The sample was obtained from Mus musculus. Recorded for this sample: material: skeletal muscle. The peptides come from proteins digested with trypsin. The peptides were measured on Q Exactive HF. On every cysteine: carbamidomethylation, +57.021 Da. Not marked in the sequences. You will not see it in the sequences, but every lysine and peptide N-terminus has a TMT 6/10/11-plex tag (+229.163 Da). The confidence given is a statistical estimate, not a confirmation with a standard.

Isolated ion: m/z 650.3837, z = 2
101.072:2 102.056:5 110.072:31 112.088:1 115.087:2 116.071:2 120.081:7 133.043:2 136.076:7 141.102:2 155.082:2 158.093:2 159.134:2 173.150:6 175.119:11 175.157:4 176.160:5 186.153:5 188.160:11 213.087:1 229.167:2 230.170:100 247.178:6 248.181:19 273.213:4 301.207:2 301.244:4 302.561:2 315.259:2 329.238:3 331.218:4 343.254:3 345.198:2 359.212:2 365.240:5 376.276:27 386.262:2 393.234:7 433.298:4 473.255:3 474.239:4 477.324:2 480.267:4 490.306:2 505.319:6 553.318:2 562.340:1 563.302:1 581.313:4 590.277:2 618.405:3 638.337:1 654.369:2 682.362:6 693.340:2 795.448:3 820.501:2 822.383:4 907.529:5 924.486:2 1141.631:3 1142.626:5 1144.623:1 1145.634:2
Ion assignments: imm(E) at 102.056, imm(Y) at 136.076, cleaved tag at 230.170, a1 at 365.240, y1 at 376.276, b1 at 393.234, b2 at 480.267, y2 at 505.319, a3 at 553.318, b3-H2O at 563.302, b3 at 581.313, y3 at 618.405, a4 at 654.369, b4 at 682.362, b5 at 795.448, y5 at 820.501, y6 at 907.529, b6 at 924.486
Proposed peptides:
  YSTTLEK, 0.99
Modified residues: only the fixed ones
Formula: C53[13C]8H100N10[15N]2O18
Explained intensity: 50%
Bond coverage: 6 of 6
Species: Mus musculus
Observed mass: 1298.753 Da